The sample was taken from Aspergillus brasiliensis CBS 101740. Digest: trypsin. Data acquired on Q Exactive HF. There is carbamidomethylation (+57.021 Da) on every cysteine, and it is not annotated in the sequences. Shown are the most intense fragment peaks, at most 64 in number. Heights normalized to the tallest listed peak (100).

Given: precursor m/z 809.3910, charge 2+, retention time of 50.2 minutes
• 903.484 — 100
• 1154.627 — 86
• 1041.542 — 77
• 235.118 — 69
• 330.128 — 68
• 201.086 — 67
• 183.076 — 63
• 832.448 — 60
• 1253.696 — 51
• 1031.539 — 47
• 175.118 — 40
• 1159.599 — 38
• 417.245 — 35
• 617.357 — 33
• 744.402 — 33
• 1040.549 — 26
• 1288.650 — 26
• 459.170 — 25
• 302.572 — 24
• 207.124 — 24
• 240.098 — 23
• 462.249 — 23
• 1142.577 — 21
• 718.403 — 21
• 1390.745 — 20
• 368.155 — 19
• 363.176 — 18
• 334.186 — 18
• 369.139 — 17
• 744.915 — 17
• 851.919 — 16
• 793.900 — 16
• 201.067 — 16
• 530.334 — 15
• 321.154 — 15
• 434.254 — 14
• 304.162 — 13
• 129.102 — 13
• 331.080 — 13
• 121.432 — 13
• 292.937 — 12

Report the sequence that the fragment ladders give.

The 2+ precursor at m/z 809.3910 corresponds to a neutral mass of 1616.767 Da.

y series, read from the C-terminus, starting from water plus a proton (19.018):
y1 175.118: +156.100 = R
y2 304.162: +129.044 = E
y3 417.245: +113.083 = L/I
y4 530.334: +113.089 = L/I
y5 617.357: +87.023 = S
y6 718.403: +101.046 = T
y7 832.448: +114.045 = N
y8 903.484: +71.036 = A
y9 1031.539: +128.055 = Q
y10 1159.599: +128.060 = Q
y11 1288.650: +129.051 = E
From the last y ion to the intact peptide (MH+): 329.12 = residues left unassigned

We read the b series from the N-terminus, starting from a proton (1.007):
b2 201.086: +200.079 = maybe A + E; order not shown
b3 330.128: +129.042 = E
b4 459.170: +129.042 = E

So far the sequence reads <gap 200.079>EEQQANTSLLER, with masses in place of the unread parts. L is written for L/I.

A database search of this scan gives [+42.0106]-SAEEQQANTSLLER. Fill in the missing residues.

[+42.0106]-SA weighs 200.080, for the gap of 200.079.
Its calculated mass is 1616.764 Da, and the precursor gives 1616.767.

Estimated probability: 99%
Annotated peaks: 175.12 y1, 183.08 b2-H2O, 201.09 b2, 304.16 y2, 330.13 b3, 417.25 y3, 459.17 b4, 530.33 y4, 617.36 y5, 718.40 y6, 832.45 y7, 903.48 y8, 1031.54 y9, 1142.58 y10-NH3, 1159.60 y10, 1288.65 y11